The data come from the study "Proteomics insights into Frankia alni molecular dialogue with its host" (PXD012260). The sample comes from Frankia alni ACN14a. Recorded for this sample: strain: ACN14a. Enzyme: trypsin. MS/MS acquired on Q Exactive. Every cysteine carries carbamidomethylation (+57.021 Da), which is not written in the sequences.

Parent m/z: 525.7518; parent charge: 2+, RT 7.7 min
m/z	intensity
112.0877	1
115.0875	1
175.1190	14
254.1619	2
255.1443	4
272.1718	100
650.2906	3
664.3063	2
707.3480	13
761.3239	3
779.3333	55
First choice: EQYSRDPR
Confidence in the match: 0.90
PTMs: none | Elemental formula: C43H67N15O16 | Monoisotopic mass: 1049.4890 Da | Error: +0.0 ppm | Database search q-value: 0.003 | From protein: Glutamine synthetase (glnA, Q0RFE4) | Residues: 101-108 | Taxon: Frankia alni | Order not fixed by the main ion series: E1-R5
Fragment ions: imm R-NH3 = 112.0877; y1 = 175.1190; y2-H2O = 254.1619; y2-NH3 = 255.1443; y2 = 272.1718; b5 = 664.3063; b6-H2O = 761.3239; b6 = 779.3333